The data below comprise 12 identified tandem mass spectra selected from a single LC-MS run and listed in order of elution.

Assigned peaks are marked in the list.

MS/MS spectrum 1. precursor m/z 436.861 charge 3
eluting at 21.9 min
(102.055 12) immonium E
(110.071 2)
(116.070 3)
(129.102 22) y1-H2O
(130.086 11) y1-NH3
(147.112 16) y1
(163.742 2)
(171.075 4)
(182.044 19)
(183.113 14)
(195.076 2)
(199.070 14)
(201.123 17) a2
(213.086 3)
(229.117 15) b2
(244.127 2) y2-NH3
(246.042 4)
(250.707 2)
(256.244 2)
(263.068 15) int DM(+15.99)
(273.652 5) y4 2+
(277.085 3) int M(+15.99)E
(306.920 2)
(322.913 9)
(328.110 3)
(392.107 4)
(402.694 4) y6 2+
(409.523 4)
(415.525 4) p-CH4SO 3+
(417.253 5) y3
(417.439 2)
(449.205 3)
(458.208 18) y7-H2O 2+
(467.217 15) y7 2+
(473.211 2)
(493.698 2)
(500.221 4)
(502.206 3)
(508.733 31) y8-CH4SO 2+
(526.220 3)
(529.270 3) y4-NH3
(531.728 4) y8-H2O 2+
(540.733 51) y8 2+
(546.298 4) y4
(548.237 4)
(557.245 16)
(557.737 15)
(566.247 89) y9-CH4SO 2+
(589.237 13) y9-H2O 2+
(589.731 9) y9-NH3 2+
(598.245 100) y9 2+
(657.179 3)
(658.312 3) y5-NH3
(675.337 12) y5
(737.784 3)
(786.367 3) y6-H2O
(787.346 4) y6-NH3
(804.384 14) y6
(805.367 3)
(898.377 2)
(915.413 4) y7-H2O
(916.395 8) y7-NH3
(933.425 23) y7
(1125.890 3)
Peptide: LDM(+15.99)EEEERNK, 0.99
Modifications: oxidation on M3 | Monoisotopic mass: 1307.5663 Da | Matched intensity: 76%

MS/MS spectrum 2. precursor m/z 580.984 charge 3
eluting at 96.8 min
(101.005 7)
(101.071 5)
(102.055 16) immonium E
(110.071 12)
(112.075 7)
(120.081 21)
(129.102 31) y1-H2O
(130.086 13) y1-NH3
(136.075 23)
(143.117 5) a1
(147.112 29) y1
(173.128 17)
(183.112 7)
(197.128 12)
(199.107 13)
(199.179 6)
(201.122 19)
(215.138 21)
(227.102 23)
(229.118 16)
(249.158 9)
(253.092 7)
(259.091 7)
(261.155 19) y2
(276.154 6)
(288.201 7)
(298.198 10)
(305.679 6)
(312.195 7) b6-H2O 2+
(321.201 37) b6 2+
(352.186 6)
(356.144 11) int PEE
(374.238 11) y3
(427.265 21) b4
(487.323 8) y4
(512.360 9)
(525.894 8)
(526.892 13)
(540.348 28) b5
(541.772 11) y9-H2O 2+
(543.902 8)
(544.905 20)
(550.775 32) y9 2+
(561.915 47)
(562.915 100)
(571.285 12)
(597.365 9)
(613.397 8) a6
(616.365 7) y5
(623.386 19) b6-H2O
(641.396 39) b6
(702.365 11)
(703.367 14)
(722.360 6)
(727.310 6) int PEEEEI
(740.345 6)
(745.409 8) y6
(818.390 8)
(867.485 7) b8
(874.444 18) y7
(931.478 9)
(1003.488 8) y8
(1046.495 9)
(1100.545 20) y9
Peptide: (+42.01)-KGAKLTPEEEEILNK, 0.99
Modifications: acetylation on the N-terminus | Monoisotopic mass: 1739.9305 Da | Matched intensity: 43%

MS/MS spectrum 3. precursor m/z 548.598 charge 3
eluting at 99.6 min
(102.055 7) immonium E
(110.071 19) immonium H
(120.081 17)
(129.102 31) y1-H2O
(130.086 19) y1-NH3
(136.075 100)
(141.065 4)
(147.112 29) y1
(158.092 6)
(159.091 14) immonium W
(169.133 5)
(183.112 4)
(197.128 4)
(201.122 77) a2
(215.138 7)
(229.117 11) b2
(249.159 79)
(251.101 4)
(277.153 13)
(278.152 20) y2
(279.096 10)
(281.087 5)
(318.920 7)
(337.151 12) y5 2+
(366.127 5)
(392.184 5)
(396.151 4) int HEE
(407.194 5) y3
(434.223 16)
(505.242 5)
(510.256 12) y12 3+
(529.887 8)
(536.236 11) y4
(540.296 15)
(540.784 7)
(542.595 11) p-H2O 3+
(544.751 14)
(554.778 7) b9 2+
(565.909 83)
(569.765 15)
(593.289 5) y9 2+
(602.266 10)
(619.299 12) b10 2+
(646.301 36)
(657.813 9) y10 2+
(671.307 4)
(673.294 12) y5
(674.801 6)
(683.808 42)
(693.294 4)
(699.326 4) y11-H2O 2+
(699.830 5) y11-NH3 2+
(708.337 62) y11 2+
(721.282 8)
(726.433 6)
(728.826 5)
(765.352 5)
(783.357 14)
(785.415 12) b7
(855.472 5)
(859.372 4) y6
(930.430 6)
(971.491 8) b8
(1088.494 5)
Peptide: DLTERGLWHEEMK, 0.99
Modifications: none | Monoisotopic mass: 1642.7773 Da | Matched intensity: 41%

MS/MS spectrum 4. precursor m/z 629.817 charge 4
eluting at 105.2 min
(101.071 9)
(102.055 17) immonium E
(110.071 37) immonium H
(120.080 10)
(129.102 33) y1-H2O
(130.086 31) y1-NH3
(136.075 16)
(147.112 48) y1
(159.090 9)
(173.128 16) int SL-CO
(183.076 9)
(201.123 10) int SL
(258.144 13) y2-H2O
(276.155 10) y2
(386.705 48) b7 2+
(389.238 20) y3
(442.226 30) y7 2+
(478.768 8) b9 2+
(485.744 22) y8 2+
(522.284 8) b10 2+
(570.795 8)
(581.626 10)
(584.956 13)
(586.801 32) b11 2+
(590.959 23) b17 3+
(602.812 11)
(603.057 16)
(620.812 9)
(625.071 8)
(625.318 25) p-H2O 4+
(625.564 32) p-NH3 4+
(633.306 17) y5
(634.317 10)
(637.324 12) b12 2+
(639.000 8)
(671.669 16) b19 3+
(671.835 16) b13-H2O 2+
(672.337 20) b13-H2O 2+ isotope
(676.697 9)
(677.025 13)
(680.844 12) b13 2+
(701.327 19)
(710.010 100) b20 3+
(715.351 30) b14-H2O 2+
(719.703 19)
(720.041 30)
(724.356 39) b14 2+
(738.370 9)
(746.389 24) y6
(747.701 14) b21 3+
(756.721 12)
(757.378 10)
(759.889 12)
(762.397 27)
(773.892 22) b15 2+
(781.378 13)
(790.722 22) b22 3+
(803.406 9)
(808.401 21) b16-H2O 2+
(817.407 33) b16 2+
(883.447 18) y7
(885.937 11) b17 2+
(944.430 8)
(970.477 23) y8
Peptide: RSLRGSDALSETSSVSHIEDLEK, 0.99
Modifications: none | Monoisotopic mass: 2515.2514 Da | Matched intensity: 73%

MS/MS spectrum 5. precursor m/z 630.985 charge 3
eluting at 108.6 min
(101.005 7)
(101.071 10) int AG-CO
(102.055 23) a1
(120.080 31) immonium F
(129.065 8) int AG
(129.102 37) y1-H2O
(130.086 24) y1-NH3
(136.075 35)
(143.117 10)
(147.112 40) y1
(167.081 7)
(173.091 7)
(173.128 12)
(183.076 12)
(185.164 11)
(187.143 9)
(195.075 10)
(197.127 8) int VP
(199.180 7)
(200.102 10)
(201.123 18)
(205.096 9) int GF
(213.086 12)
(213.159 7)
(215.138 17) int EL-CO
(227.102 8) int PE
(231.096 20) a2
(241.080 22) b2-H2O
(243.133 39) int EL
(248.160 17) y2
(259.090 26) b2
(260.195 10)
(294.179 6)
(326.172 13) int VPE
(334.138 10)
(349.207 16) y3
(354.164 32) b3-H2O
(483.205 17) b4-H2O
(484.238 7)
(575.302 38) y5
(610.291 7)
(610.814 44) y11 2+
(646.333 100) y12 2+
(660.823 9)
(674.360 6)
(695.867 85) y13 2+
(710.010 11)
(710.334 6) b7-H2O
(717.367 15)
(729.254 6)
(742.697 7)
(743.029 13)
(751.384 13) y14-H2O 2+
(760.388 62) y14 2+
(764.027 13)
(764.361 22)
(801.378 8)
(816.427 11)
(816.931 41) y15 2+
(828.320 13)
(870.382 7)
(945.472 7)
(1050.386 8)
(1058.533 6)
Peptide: EELEVAGERGFVPETTK, 0.99
Modifications: none | Monoisotopic mass: 1889.9371 Da | Matched intensity: 68%

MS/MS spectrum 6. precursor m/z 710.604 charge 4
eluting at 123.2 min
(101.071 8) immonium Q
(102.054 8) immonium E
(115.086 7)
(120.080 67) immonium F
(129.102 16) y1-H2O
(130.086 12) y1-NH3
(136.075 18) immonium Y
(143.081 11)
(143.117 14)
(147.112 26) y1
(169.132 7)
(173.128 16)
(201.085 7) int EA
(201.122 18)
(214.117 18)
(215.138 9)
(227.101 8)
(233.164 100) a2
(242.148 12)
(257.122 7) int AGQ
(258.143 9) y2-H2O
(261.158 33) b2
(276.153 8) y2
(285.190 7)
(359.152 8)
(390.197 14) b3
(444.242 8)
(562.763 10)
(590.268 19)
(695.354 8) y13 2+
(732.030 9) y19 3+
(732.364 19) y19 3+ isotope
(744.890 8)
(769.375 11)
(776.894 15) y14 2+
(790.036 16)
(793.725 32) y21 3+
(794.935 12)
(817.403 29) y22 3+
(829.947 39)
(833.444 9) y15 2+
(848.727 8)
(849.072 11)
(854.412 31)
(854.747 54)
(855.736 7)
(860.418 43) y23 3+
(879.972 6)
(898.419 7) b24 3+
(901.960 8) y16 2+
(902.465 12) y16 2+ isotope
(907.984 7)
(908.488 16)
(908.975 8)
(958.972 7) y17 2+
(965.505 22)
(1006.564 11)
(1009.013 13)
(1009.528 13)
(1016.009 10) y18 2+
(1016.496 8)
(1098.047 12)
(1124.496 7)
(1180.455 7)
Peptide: FIEAGQYNNHLYGTSVQSVREVAEK, 0.90
Modifications: none | Monoisotopic mass: 2838.3937 Da | Matched intensity: 52%

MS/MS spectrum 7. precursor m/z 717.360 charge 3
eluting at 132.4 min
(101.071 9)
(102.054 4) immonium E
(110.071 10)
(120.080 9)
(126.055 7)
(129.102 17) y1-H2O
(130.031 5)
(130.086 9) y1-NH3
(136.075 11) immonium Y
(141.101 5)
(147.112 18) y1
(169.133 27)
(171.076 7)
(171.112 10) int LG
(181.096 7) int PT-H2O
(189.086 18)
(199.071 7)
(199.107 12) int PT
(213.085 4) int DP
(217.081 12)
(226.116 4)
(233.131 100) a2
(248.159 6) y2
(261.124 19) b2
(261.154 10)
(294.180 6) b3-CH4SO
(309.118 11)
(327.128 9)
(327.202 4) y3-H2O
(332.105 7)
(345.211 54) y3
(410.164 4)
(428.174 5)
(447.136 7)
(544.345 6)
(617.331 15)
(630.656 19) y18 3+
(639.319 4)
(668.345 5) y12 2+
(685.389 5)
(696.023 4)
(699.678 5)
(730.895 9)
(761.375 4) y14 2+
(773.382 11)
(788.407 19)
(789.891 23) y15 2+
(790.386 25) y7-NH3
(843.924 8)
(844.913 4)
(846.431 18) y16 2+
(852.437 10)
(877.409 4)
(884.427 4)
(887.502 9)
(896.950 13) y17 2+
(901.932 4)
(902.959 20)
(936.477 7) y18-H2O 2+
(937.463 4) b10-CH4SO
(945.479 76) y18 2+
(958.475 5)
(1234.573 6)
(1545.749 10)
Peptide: M(+15.99)LPTLGGEEGVSRIYADPTK, 0.90
Modifications: oxidation on M1 | Monoisotopic mass: 2149.0725 Da | Matched intensity: 59%

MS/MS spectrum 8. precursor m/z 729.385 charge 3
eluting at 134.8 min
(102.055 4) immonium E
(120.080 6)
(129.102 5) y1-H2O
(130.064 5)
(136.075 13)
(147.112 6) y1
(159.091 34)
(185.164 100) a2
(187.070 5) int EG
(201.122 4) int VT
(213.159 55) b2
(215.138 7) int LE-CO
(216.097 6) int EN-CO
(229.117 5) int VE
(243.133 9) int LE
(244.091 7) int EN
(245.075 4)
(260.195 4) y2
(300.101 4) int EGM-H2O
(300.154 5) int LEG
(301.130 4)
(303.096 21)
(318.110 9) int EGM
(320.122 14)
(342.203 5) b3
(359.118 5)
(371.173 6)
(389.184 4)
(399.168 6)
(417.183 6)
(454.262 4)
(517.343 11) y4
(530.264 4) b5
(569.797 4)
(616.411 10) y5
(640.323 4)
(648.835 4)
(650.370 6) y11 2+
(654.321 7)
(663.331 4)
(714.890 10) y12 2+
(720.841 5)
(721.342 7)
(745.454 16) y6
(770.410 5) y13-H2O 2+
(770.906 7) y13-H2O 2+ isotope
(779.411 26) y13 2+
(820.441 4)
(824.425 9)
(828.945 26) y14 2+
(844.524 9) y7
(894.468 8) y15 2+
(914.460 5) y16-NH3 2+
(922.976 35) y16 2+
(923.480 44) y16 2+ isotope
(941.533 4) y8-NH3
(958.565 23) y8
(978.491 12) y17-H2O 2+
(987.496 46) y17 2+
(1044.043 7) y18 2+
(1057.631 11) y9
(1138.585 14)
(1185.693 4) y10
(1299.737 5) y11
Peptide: VLEGMVEENQVNVEVTRIK, 0.99
Modifications: none | Monoisotopic mass: 2185.1413 Da | Matched intensity: 75%

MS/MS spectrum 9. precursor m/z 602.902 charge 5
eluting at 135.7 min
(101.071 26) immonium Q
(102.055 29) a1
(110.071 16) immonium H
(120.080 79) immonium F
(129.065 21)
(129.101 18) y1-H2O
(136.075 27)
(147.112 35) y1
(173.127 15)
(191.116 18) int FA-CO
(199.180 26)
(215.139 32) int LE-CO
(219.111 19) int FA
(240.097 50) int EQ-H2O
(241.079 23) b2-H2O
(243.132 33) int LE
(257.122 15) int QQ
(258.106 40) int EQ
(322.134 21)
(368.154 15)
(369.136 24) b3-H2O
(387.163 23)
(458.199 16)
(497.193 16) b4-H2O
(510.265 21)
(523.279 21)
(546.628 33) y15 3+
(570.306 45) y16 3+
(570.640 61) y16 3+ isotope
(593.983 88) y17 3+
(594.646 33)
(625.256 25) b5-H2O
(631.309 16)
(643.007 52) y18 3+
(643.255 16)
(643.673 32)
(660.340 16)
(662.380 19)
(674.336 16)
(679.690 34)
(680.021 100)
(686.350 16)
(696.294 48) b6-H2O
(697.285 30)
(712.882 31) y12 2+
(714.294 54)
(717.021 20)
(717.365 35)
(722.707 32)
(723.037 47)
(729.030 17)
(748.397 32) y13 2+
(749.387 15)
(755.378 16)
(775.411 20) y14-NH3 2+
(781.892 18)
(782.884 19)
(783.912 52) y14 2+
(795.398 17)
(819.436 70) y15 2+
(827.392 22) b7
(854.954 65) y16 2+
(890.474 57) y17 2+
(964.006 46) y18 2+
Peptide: EEQQQALEQFAAAAAHSTPVRREVTDK, 0.85
Modifications: none | Monoisotopic mass: 3009.4904 Da | Matched intensity: 60%

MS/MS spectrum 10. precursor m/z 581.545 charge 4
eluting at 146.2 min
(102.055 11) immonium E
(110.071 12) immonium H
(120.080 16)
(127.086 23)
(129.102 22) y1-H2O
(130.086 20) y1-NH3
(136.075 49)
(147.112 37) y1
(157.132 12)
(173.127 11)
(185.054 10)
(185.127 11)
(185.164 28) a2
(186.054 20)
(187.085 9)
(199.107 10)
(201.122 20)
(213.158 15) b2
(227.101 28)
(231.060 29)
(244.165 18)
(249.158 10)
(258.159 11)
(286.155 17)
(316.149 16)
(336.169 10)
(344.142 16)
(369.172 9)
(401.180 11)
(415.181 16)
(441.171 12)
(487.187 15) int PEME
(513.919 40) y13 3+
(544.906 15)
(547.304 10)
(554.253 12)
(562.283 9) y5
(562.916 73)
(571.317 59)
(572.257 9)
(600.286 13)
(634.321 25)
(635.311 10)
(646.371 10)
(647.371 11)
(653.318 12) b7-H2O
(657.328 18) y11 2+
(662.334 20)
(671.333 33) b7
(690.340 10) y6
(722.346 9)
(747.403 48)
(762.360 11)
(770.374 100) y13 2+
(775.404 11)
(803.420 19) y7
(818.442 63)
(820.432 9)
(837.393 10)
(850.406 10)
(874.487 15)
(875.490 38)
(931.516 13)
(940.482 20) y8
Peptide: LVSDGQALPEMEIHLQTNAEK, 0.90
Modifications: none | Monoisotopic mass: 2322.1526 Da | Matched intensity: 32%

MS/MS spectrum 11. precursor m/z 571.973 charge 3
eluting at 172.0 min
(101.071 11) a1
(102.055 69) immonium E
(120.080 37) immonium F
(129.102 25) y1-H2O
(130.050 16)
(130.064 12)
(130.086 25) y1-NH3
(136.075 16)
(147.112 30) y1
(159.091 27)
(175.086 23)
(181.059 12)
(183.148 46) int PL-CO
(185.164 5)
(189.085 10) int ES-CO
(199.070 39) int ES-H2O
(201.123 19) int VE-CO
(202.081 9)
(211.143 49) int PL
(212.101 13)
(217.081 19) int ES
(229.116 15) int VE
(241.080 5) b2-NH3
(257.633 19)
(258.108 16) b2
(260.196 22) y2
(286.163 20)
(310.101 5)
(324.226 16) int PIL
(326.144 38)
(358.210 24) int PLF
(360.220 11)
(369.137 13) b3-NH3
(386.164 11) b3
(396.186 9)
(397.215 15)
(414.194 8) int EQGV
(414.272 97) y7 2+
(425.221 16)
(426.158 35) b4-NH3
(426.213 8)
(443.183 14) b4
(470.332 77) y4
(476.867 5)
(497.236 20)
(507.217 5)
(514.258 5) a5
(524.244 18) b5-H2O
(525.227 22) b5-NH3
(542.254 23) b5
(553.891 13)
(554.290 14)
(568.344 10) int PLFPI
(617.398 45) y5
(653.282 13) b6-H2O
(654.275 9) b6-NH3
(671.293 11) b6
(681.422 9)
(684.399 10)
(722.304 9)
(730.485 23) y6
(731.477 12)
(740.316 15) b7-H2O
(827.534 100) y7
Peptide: QEQGVESEPLFPILK, 0.99
Modifications: none | Monoisotopic mass: 1712.8985 Da | Matched intensity: 73%

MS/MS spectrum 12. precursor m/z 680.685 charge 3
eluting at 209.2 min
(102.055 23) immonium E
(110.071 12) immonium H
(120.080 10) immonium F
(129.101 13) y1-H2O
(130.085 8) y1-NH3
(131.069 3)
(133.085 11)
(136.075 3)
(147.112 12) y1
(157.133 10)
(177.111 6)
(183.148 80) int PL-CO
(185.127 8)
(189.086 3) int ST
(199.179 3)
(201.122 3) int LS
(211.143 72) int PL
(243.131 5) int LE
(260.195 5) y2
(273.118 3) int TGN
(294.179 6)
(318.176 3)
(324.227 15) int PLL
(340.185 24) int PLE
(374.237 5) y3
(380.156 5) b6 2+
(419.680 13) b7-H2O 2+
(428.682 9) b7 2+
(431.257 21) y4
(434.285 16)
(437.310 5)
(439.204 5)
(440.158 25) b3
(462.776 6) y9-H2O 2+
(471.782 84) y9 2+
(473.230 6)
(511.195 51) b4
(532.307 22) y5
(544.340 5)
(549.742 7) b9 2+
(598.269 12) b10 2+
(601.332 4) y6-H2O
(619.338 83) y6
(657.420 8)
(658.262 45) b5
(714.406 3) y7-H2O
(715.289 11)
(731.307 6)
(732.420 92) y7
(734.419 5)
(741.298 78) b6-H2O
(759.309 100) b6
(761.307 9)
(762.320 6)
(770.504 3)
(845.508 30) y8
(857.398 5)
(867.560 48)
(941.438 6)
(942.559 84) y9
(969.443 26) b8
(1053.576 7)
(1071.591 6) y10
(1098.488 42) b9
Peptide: (+42.01)-MEHAFTPLEPLLSTGNLK, 0.99
Modifications: acetylation on the N-terminus | Monoisotopic mass: 2039.0398 Da | Matched intensity: 85%
Probably mixed in: ALMTDETISNVPILILGNK (3+, m/z 681.38): b2 185.127, y3 318.176, y5 544.340, y7 770.504, y8 867.560

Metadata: Sample from Homo sapiens. Conditions of this sample: material: colorectal tissue, microdissected cells (FFPE); clinical group: adenoma. The enzyme used for digestion was trypsin. Precursor fragmentation: HCD.